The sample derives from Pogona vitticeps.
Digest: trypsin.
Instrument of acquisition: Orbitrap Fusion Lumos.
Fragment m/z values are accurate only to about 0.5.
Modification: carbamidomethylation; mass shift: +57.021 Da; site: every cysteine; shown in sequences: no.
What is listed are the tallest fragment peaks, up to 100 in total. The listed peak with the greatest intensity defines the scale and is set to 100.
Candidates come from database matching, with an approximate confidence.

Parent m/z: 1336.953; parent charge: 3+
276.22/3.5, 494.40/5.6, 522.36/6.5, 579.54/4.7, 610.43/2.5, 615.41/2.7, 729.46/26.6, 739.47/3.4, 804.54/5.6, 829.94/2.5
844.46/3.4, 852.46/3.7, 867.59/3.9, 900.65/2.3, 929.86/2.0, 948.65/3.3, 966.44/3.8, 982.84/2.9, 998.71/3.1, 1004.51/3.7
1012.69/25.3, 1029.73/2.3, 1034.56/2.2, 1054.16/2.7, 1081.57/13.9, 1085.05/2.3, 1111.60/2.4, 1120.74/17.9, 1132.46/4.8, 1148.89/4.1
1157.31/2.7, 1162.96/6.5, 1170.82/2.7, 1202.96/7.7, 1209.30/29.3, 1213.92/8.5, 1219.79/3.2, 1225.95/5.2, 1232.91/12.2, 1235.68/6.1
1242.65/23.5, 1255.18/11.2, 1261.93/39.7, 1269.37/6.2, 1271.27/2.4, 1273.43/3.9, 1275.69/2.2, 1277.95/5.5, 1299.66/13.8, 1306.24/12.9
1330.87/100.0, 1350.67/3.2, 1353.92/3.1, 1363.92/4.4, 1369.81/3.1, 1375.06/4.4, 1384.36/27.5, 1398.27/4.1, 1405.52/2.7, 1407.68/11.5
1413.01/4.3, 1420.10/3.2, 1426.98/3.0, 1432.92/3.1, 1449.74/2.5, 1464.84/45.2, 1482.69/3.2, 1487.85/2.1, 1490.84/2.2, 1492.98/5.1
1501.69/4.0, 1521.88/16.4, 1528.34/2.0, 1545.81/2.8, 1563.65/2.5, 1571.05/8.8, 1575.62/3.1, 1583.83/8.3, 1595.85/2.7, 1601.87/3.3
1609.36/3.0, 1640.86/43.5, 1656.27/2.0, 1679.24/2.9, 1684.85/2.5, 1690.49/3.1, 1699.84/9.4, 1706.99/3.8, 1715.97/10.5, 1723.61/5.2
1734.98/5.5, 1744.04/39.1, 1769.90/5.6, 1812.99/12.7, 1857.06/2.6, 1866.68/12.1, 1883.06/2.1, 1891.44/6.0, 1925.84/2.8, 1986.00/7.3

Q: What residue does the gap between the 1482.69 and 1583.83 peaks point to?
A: Delta = 101.14; match: threonine (T) (residue mass 101.05).

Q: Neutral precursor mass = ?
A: 4007.837 Da, from (m/z − 1.00728) × 3.

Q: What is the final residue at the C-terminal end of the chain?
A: Arginine, written R.

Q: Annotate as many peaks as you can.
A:
| m/z | ion |
|---|---|
| 276.22 | y2 |
| 615.41 | y5 |
| 729.46 | y6 |
| 844.46 | y7 |
| 1242.65 | y10 |
| 1012.69 | y17++ |
| 1120.74 | y19++ |
| 1213.92 | y21++ |
| 1407.68 | y25++ |
| 1464.84 | y26++ |
| 1715.97 | y30++ |
| 1744.04 | y31++ |
| 1812.99 | y32++ |
| 1209.30 | y32+++ |
| 1232.91 | y33+++ |
| 1261.93 | y34+++ |
| 1299.66 | y35+++ |
| 522.36 | b5 |
| 739.47 | b7 |
| 867.59 | b8 |
| 1081.57 | b10 |
| 1369.81 | b13 |
| 1482.69 | b14 |
| 1583.83 | b15 |
| 1769.90 | b17 |
| 1857.06 | b18 |
| 1986.00 | b19 |
| 1384.36 | b26++ |
| 1255.18 | y22-H2O++ |
| 494.40 | a5 |
| 1640.86 | b16 or b30++ |
| 1330.87 | precursor-H2O+++ |

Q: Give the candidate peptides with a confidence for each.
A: IISAHGCKVDNSSLTGESEPQTRSPDCTHDNPLETR
Confidence: 0.99

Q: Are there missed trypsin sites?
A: It contains 2, located after K8 and R23.

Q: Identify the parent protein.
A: Sodium/potassium-transporting ATPase subunit alpha (ATP1A3, A0ABM5ETC5), residues 209 to 244.

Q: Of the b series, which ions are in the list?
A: b5, b7, b8, b10, b13, b14, b15, b17, b18, b19 and b26.

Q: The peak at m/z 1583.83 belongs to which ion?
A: Ion: b15. m/z: 1583.83. Corresponds to the first 15 residues (IISAHGCKVDNSSLT), charge 1+.